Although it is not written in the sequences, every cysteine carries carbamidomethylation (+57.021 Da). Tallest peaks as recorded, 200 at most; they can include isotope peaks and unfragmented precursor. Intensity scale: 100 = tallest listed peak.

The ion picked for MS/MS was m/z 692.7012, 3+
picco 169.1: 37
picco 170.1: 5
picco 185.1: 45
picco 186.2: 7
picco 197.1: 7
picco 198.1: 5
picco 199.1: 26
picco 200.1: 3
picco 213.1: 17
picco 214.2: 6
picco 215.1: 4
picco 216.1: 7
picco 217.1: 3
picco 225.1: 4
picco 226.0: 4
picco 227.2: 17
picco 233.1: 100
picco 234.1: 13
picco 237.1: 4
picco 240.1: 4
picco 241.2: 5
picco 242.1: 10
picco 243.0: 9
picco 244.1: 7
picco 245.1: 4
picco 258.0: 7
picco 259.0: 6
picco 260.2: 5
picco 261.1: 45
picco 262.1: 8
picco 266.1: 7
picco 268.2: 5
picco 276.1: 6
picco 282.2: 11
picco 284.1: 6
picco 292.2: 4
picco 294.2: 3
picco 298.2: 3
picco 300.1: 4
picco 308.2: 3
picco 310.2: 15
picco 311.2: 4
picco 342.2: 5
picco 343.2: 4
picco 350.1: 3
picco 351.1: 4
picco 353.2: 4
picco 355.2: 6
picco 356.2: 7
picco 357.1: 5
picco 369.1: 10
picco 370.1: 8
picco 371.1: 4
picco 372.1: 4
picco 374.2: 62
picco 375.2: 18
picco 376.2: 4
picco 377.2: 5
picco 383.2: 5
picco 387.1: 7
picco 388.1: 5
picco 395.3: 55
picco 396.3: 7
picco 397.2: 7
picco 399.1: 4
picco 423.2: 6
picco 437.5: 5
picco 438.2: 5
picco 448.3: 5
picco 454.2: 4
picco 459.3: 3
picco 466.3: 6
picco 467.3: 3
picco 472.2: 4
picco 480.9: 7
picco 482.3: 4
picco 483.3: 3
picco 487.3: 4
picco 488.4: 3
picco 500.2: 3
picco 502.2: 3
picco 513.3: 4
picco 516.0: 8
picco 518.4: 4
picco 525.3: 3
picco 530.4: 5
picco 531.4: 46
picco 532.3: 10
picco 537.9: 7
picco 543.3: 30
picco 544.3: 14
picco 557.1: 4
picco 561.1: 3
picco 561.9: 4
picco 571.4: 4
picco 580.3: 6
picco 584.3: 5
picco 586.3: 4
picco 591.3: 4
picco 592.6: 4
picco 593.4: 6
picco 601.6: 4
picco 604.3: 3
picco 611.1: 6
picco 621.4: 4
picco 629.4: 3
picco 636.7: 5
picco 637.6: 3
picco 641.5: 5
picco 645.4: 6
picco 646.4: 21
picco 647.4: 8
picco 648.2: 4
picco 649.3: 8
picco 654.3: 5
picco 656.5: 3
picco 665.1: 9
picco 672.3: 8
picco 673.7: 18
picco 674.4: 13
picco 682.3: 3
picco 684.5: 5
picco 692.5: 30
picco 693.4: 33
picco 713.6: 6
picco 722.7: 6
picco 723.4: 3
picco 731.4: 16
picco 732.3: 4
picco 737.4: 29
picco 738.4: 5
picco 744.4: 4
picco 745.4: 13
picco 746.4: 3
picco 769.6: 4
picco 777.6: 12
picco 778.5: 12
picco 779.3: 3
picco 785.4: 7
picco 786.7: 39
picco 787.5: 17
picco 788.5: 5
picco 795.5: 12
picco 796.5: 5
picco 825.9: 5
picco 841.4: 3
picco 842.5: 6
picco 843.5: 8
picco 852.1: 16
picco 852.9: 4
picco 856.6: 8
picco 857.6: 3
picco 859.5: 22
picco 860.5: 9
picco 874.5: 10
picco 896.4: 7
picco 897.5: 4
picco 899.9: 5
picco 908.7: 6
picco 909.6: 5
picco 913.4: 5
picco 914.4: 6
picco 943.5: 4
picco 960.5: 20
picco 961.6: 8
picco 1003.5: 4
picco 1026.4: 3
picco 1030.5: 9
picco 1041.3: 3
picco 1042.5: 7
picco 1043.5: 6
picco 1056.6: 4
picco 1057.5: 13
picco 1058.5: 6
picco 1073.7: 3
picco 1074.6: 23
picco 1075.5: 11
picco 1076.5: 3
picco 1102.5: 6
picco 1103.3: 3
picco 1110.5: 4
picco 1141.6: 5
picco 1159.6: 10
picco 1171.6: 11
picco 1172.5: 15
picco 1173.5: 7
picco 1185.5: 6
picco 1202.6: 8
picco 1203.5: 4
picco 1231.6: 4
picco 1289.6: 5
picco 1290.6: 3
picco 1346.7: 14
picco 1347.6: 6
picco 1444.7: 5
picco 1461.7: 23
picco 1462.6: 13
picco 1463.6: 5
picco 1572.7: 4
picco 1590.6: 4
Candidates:
#1 M(+15.99)ILIQDGSQNTNVDK(+8.01)PLR(+10.01)	almost certain
PTMs: oxidation on M1, a heavy SILAC label on K15 and a heavy SILAC label on R18 | Formula: C74[13C]12H148N20[15N]6O30S | Calculated monoisotopic mass: 2075.0800 Da | Error: +0.8 ppm | Bond coverage: 16 of 17 | Source protein: Far upstream element-binding protein 2 (KHSRP, Q92945) | Precursor neutral mass: 2075.082 Da | Order not fixed by the main ion series: M1-I2
Annotated peaks: 185.1 is y1 | 233.1 is a2 | 261.1 is b2 | 298.2 is y2 | 356.2 is b3-H2O | 374.2 is b3 | 375.2 is b3 M+1 | 395.3 is y3 | 396.3 is y3 M+1 | 487.3 is b4 | 531.4 is y4 | 532.3 is y4 M+1 | 646.4 is y5 | 647.4 is y5 M+1 | 665.1 is y12-H2O 2+ | 673.7 is y12 2+ | 731.4 is y13 2+ | 745.4 is y6 | 746.4 is y6 M+1 | 795.5 is y14 2+ | 852.1 is y15 2+ | 859.5 is y7 | 860.5 is y7 M+1 | 874.5 is b8 | 960.5 is y8 | 961.6 is y8 M+1 | 1057.5 is y9-NH3 | 1058.5 is y9-NH3 M+1 | 1074.6 is y9 | 1075.5 is y9 M+1 | 1202.6 is y10 | 1203.5 is y10 M+1 | 1289.6 is y11 | 1290.6 is y11 M+1 | 1346.7 is y12 | 1347.6 is y12 M+1 | 1461.7 is y13 | 1462.6 is y13 M+1

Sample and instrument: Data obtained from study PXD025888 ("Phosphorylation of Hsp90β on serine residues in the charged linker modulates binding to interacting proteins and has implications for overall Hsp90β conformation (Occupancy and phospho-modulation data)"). Origin (species): Homo sapiens. Data acquired on Orbitrap Fusion. MS2 resolution: low (0.5 m/z tolerance).